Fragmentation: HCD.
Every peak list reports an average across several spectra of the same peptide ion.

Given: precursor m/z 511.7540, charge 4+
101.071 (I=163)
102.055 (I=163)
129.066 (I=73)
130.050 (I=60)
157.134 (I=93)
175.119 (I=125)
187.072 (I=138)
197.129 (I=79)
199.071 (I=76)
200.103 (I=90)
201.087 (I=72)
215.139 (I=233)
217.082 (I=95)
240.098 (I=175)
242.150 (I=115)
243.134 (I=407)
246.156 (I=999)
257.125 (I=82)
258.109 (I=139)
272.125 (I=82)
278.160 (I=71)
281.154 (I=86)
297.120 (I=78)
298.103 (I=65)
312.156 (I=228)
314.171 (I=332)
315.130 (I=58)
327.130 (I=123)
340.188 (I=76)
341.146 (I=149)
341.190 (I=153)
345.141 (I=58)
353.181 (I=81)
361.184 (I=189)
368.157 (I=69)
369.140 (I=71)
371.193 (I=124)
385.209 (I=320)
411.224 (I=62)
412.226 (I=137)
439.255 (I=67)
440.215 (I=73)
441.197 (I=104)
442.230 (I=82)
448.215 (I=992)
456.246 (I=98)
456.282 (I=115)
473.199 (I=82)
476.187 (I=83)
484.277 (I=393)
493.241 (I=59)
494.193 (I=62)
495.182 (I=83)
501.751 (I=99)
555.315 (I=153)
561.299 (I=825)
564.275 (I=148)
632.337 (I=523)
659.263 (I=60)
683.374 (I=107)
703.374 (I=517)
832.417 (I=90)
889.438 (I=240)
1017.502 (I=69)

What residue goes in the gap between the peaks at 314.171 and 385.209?
The gap comes to 71.038. The residue that fits is alanine (A), residue mass 71.037.

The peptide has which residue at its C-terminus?
R, arginine.

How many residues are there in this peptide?
Its length is 20 residues.

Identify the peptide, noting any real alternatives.
LEAAVAQSEQQGEAALSDAR [secure]

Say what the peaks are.
- y1 +R, 175.119
- y2 +A, 246.156
- y3 +D, 361.184
- y4 +S, 448.215
- y5 +L, 561.299
- y5++, 281.154
- y6 +A, 632.337
- y7 +A, 703.374
- y8 +E, 832.417
- y9 +G, 889.438
- y10 +Q, 1017.502
- b2 +LE, 243.134
- b3 +A, 314.171
- b4 +A, 385.209
- b5 +V, 484.277
- b6 +A, 555.315
- b7 +Q, 683.374
- y11-H2O++, 564.275
- a2, 215.139
- a5, 456.282
- int(GE), 187.072
- int(SE-H2O), 199.071
- int(AQ), 200.103
- int(EA), 201.087
- int(SE), 217.082
- int(EQ-H2O), 240.098
- int(AAV), 242.150
- int(QQ), 257.125
- int(EQ), 258.109
- int(EAA), 272.125
- int(QGE-H2O), 297.120
- int(QGE), 315.130
- int(QSE-H2O), 327.130
- int(QSE), 345.141
- int(EAAV), 371.193
- int(QSEQ), 473.199
- Imm-Q, 101.071
- Imm-E, 102.055